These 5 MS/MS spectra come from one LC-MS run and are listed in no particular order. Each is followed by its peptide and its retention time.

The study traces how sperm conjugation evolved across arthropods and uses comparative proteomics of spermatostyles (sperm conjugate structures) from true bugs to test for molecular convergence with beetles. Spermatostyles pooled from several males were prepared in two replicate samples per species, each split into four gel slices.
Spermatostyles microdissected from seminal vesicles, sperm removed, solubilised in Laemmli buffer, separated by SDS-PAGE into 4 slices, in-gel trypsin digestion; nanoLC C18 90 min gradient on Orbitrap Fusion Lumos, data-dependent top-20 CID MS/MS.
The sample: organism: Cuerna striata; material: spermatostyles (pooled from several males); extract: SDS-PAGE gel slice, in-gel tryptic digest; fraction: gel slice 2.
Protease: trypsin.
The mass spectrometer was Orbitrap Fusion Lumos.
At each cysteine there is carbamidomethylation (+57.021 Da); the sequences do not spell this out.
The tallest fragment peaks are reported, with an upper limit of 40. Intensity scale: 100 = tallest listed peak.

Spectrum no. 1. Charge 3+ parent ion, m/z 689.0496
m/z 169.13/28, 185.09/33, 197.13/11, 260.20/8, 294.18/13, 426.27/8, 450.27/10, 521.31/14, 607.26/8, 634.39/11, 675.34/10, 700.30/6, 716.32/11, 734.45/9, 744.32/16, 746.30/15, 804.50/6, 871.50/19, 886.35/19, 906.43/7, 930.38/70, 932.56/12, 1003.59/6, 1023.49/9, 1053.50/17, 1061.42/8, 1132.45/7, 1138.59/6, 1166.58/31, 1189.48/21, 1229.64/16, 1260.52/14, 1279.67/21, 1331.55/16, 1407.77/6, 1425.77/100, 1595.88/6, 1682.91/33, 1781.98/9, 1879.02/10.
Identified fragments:
m/z 1425.77: y12
m/z 1682.91: y15
m/z 871.50: y7
m/z 1229.64: y10
m/z 1879.02: y17
m/z 1781.98: y16
m/z 734.45: y6
m/z 260.20: y2
m/z 1595.88: y14
m/z 1407.77: y12-18
Sequences that fit:
* VSPVSGLPVDDKHDVFLLK | 0.99
RT (min): 86.1

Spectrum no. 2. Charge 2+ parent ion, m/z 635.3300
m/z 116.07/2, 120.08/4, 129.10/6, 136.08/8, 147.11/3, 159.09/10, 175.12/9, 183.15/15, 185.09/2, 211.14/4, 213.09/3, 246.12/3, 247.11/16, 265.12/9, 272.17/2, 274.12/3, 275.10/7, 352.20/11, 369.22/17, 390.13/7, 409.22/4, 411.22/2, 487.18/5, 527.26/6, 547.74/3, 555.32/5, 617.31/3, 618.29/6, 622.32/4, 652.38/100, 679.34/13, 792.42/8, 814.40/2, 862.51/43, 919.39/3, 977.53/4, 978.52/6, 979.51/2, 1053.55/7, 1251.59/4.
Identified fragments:
m/z 652.38: y6
m/z 862.51: y8
m/z 369.22: y3
m/z 183.15: PI-28 internal
m/z 352.20: y3-17
m/z 265.12: a2
m/z 175.12: y1
m/z 136.08: immonium Y
m/z 275.10: b2-18
m/z 390.13: b3-18
m/z 487.18: b4-18
m/z 555.32: y5
m/z 977.53: y9
m/z 211.14: PI internal
m/z 213.09: DP internal
m/z 185.09: PS internal
m/z 272.17: y2
Sequences that fit:
* EYDPIPSVPPR | 0.99
RT (min): 69.6

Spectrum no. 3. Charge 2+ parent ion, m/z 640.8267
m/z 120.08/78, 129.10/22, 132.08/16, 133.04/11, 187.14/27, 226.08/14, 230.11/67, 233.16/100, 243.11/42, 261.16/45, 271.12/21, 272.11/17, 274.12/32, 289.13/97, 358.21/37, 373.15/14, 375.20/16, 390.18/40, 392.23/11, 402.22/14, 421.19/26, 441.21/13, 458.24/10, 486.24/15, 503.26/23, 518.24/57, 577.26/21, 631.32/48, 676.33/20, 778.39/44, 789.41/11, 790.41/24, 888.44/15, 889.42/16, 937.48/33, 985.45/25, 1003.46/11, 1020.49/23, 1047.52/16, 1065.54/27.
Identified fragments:
m/z 233.16: a2
m/z 289.13: CK internal
m/z 120.08: immonium F
m/z 230.11: y2
m/z 518.24: y4
m/z 631.32: y5
m/z 261.16: b2
m/z 778.39: y6
m/z 243.11: NQ internal
m/z 390.18: NQF internal
m/z 358.21: y3
m/z 274.12: IC internal
m/z 421.19: FIC internal
m/z 1020.49: y8
m/z 503.26: b4
m/z 375.20: b3
m/z 889.42: y7-17
m/z 486.24: b4-17
m/z 402.22: ICK internal
m/z 133.04: immonium C(cam)
m/z 1003.46: y8-17
Sequences that fit:
* FLNQFICKPN | 0.99
RT (min): 73.7

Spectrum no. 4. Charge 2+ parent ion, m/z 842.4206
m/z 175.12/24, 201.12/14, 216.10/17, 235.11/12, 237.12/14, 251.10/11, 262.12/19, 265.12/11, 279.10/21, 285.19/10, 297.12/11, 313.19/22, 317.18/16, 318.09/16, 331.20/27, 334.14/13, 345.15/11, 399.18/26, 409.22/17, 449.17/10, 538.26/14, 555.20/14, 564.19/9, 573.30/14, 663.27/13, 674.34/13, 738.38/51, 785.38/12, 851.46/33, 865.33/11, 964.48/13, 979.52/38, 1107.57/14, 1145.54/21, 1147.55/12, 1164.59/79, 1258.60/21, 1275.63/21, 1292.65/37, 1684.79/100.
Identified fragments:
m/z 1164.59: y10
m/z 738.38: y6
m/z 979.52: y8
m/z 1292.65: y11
m/z 851.46: y7
m/z 175.12: y1
m/z 1258.60: b11-17
m/z 1275.63: b11
m/z 279.10: b2
m/z 409.22: y3
m/z 1107.57: y9
m/z 538.26: y4
m/z 201.12: IS internal
m/z 235.11: YA internal
m/z 1147.55: y10-17
m/z 251.10: a2
Sequences that fit:
* YN[Deamidated]LQGQQISLEYAR | 0.98
RT (min): 76.5

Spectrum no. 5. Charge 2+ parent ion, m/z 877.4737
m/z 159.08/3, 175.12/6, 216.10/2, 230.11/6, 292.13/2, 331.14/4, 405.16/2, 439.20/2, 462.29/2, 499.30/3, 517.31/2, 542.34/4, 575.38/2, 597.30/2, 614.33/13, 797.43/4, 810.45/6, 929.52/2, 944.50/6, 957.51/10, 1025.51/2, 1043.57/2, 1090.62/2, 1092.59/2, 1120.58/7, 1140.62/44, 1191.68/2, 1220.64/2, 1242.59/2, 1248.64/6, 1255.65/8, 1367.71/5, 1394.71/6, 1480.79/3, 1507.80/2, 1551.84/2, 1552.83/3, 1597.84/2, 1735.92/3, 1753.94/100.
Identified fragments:
m/z 1753.94: precursor
m/z 1140.62: y9
m/z 614.33: b6
m/z 957.51: b9
m/z 1255.65: y10
m/z 1120.58: b10
m/z 1248.64: b11
m/z 230.11: b3
m/z 1394.71: y11-17
m/z 175.12: y1
m/z 944.50: y7
m/z 810.45: b8
m/z 797.43: y6
m/z 159.08: b2
m/z 499.30: b5
m/z 929.52: a9
m/z 1220.64: a11
m/z 292.13: YQ internal
m/z 1092.59: a10
m/z 1507.80: y12-17
m/z 1043.57: y8
m/z 597.30: b6-17
Sequences that fit:
* SAALRDPVFYQFIAR | 0.99
RT (min): 87.8